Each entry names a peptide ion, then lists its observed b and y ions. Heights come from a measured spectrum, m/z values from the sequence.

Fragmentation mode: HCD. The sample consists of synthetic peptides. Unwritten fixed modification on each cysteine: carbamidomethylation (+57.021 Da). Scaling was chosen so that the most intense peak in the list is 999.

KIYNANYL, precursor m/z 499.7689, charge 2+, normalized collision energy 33
132.102 (905) [y(1)]
242.186 (187) [b(2)]
295.165 (593) [y(2)]
405.250 (375) [b(3)]
519.293 (375) [b(4)]
590.330 (655) [b(5)]
704.373 (999) [b(6)]
867.436 (219) [b(7)]

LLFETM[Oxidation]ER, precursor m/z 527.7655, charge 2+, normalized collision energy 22
175.119 (20) [y(1)]
227.175 (539) [b(2)]
304.162 (20) [y(2)]
374.244 (60) [b(3)]
414.681 (430) [y(6)++]
451.197 (30) [y(3)]
471.223 (90) [y(7)++]
503.286 (40) [b(4)]
552.245 (170) [y(4)]
681.287 (230) [y(5)]
828.356 (999) [y(6)]
941.440 (60) [y(7)]

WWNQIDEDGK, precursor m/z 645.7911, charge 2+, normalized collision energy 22
147.113 (20) [y(1)]
204.134 (130) [y(2)]
319.161 (90) [y(3)]
373.166 (450) [b(2)]
448.204 (100) [y(4)]
459.712 (20) [y(8)++]
487.209 (80) [b(3)]
552.751 (70) [y(9)++]
563.231 (380) [y(5)]
615.267 (80) [b(4)]
676.315 (200) [y(6)]
728.352 (60) [b(5)]
804.373 (140) [y(7)]
843.378 (30) [b(6)]
918.416 (999) [y(8)]
972.421 (20) [b(7)]
1087.448 (50) [b(8)]
1104.496 (180) [y(9)]
1144.469 (130) [b(9)]